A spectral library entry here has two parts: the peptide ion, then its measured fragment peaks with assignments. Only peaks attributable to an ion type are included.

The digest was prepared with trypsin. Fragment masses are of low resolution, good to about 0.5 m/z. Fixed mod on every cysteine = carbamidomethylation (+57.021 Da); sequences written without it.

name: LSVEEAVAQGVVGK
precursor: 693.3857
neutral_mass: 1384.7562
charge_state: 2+
mz: [303.19,459.37,587.43,593.36,629.33,658.44,684.44,710.38,728.48,757.49,799.42,828.55,927.53,957.54,1083.64,1182.69]
intensity: [23,51,40,27,24,100,54,25,24,41,25,35,32,25,42,59]
ann: ["y(3)","y(5)","y(6)","y(12)(2+)","b(6)","y(7)","parent-H2O(2+)","b(7)-H2O","b(7)","y(8)","b(8)","y(9)","b(9)","y(10)","b(11)","b(12)"]
ID confidence: almost certain